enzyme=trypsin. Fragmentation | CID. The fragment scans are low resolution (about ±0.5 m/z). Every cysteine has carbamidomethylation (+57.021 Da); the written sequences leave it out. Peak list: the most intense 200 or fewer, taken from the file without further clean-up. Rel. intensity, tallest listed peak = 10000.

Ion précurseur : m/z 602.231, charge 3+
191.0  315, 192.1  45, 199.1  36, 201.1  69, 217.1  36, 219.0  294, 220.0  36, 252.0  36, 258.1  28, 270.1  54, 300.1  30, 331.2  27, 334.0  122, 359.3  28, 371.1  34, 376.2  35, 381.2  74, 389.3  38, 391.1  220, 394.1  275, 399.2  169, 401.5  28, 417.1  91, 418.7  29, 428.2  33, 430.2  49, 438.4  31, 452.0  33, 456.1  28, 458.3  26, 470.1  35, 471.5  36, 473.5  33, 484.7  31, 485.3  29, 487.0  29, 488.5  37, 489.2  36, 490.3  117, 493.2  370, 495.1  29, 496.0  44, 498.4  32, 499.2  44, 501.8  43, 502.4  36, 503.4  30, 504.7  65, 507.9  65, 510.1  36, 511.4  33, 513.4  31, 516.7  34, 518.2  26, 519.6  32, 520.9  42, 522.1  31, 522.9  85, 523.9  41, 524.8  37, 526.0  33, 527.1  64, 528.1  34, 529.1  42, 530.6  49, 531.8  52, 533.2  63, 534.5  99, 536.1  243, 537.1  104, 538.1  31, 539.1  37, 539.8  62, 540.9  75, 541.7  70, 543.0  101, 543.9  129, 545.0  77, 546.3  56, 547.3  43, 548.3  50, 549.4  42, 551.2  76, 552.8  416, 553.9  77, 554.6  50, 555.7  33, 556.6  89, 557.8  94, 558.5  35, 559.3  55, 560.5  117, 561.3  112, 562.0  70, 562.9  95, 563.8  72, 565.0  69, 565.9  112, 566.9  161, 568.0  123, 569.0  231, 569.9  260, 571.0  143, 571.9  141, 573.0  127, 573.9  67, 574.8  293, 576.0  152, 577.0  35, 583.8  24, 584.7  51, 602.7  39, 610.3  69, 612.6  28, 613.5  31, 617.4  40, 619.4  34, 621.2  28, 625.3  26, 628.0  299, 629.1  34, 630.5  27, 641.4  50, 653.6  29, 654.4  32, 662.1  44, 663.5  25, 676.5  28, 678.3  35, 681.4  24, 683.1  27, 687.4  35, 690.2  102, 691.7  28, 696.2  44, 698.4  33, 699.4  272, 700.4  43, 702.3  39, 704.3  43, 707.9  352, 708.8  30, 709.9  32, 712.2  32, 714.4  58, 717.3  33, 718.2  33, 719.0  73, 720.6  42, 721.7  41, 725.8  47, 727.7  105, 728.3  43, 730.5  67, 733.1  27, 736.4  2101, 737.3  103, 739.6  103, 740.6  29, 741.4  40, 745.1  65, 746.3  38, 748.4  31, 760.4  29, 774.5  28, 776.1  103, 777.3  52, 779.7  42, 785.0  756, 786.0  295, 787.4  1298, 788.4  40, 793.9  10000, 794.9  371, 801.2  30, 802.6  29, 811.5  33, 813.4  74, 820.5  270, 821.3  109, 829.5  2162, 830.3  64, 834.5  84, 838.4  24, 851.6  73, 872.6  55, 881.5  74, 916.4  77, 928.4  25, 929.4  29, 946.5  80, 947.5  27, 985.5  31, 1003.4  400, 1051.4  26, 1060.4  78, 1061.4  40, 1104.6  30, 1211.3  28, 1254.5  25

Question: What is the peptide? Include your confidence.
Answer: FADGCGHNCSYCQTK (confident, 99%)

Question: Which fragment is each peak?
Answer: a2 (191.0); b2 (219.0); b4 (391.1); y4 (536.1); y4+i (537.1); y10²⁺ (628.0); y11²⁺ (707.9); y12²⁺ (736.4); y13²⁺ (793.9); y14²⁺ or b14²⁺ (829.5)